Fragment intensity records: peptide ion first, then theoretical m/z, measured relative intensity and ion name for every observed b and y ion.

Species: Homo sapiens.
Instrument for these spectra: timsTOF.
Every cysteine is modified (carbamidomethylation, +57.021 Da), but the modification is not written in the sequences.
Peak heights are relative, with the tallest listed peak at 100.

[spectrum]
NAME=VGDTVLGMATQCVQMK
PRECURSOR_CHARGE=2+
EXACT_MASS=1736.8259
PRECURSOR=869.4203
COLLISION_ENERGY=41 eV
mass/charge  norm. int.  Annotation
-----------------------------------
    272.124          57         b_3
    373.172          67         b_4
    406.212          63         y_3
    472.240          70         b_5
    505.280         100         y_4
    585.324          74         b_6
    642.346          53         b_7
    665.311          36         y_5
    773.386          53         b_8
    793.370          33         y_6
    844.423          19         b_9
    894.417          97         y_7
    965.454          64         y_8
   1096.495          24         y_9
   1153.516          68        y_10
   1266.600          68        y_11
   1365.669          56        y_12
   1591.728          37        b_15

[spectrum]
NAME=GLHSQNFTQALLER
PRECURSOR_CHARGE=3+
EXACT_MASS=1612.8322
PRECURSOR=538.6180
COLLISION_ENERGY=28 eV
mass/charge  norm. int.  Annotation
-----------------------------------
    308.172          15         b_3
    365.216          42       y_6^2
    392.690          21       b_7^2
    395.204          37         b_4
    417.246          29         y_3
    443.214          24       b_8^2
    489.274          37       y_8^2
    507.244          32       b_9^2
    523.262          35         b_5
    530.330          32         y_4
    542.762          57      b_10^2
    601.367         100         y_5
    610.325          13      y_10^2
    637.305          32         b_6
    720.367          18      b_13^2
    729.425          34         y_6
    784.374          29         b_7
    830.473          41         y_7
    885.421          13         b_8
   1084.517          33        b_10

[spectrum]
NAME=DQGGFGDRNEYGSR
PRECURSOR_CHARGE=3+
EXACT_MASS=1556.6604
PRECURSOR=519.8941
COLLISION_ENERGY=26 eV
mass/charge  norm. int.  Annotation
-----------------------------------
    244.093          23         b_2
    262.151          15         y_2
    301.114          32         b_3
    319.172          12         y_3
    441.215          29       y_7^2
    482.236           8         y_4
    498.728           9       y_8^2
    505.204          20         b_5
    527.239          30       y_9^2
    600.773          27      y_10^2
    611.278          13         y_5
    629.284          23      y_11^2
    657.795         100      y_12^2
    725.321           9         y_6
    833.354          10         b_8